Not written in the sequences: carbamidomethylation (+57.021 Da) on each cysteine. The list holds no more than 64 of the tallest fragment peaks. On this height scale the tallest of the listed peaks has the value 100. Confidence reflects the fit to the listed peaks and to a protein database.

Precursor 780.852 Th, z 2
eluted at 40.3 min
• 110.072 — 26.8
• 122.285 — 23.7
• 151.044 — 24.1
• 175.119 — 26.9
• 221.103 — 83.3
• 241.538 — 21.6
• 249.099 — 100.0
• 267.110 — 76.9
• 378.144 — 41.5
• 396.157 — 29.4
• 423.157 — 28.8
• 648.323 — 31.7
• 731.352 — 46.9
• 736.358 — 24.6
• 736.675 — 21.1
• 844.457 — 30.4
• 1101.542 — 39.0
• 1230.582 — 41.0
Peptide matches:
- EHEQEIM[+15.9949]SGTVER (0.90)
Chemical formula: C62H101N19O26S; Explained intensity: 51%; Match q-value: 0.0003; From protein: Transcription termination/antitermination protein NusA (nusA, A0A0H2ZL13); Taxon: Streptococcus pneumoniae; Precursor neutral mass: 1559.689 Da
Ions assigned: 175.119 = y1 | 648.323 = y6 | 267.110 = b2 | 396.157 = b3 | 844.457 = y8-CH4SO | 249.099 = b2-H2O | 378.144 = b3-H2O | 110.072 = imm(H)

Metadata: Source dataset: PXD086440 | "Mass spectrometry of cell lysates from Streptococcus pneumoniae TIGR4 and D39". The study covers Streptococcus pneumoniae TIGR4 and Streptococcus pneumoniae D39. The sample was digested using trypsin. The spectra were recorded on Q Exactive HF.